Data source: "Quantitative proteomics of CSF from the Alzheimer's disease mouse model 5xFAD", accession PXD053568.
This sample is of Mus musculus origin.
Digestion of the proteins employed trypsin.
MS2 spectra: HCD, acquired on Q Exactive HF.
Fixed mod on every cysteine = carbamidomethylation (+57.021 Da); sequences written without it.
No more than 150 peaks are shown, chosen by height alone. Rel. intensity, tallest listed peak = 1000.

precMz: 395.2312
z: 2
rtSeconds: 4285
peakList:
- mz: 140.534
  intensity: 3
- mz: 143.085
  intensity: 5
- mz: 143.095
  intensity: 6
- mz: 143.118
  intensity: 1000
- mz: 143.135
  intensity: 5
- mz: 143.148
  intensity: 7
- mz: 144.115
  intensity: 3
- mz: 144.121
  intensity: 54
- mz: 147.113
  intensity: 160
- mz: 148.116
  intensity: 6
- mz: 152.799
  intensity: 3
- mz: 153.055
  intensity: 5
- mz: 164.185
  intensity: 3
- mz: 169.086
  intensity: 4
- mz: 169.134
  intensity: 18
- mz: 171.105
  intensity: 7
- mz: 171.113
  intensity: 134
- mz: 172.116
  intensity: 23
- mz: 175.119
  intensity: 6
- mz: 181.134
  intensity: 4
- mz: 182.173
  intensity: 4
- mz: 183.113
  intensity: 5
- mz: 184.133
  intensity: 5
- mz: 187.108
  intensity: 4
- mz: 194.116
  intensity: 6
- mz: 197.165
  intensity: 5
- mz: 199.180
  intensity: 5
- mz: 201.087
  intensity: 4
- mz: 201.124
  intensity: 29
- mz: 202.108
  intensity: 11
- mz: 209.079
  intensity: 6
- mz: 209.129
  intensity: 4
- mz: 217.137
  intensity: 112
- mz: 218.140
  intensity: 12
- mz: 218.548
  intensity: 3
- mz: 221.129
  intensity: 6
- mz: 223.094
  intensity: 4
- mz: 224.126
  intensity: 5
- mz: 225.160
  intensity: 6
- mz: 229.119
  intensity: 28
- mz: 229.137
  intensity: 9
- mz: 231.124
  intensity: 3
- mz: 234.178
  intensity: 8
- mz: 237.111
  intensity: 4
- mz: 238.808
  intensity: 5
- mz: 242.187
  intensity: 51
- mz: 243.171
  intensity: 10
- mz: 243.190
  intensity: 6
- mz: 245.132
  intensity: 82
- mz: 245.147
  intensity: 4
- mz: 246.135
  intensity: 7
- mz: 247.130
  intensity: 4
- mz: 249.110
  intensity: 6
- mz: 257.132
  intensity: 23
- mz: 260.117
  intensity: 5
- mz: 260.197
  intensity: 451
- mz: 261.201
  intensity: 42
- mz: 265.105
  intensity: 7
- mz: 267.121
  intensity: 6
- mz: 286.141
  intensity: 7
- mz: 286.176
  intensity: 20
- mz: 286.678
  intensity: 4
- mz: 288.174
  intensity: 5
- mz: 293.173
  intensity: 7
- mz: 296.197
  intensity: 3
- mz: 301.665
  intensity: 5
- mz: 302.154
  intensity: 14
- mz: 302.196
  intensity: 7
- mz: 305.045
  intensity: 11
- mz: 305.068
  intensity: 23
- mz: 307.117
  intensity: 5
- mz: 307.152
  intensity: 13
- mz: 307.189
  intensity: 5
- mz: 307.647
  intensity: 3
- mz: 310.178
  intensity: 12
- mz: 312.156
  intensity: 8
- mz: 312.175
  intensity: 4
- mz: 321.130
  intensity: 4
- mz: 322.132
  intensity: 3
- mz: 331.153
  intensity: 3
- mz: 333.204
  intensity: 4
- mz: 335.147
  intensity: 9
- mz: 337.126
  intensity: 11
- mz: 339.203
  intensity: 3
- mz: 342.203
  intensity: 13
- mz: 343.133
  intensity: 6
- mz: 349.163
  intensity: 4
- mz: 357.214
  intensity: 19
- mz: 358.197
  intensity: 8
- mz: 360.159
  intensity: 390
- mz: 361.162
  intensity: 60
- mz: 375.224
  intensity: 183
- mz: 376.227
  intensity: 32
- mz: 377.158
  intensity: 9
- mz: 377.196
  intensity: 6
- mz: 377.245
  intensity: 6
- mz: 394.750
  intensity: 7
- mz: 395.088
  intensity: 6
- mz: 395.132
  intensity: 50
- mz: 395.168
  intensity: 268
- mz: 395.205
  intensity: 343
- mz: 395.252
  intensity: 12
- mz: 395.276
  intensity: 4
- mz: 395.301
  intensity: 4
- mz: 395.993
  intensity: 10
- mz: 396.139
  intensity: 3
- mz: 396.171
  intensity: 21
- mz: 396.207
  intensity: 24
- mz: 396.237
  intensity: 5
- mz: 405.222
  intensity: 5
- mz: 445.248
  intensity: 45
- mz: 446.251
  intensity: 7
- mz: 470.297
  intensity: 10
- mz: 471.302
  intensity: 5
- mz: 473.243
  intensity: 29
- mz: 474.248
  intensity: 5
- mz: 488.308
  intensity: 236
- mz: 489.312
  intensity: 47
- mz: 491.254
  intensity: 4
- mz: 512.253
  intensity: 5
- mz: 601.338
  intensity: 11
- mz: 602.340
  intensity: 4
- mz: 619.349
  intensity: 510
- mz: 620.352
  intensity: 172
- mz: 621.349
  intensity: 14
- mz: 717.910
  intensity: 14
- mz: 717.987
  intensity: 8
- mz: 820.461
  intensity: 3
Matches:
* GLMLDLK 0.99
Chemical formula: C35H64N8O10S
Error: +1.6 ppm
Explained intensity: 74%
Bonds covered: 5 of 6
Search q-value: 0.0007
Taxon: Mus musculus
Observed mass: 788.448 Da
Peak annotations:
143.118	a2
147.113	y1
148.116	y1 iso1
171.113	b2
172.116	b2 iso1
201.124	int. LD-CO
217.137	int. LM-CO
218.140	int. LM-CO iso1
229.119	int. LD
242.187	y2-H2O
243.171	y2-NH3
243.190	y2-H2O iso1
245.132	int. LM
246.135	int. LM iso1
260.197	y2
261.201	y2 iso1
301.665	y5-NH3^2
302.154	b3
310.178	y5^2
342.203	int. LDL
357.214	y3-H2O
358.197	y3-NH3
360.159	int. MLD
361.162	int. MLD iso1
375.224	y3
376.227	y3 iso1
470.297	y4-H2O
471.302	y4-H2O iso1
473.243	int. LMLD
474.248	int. LMLD iso1
488.308	y4
489.312	y4 iso1
512.253	b5-H2O
601.338	y5-H2O
602.340	y5-H2O iso1
619.349	y5
620.352	y5 iso1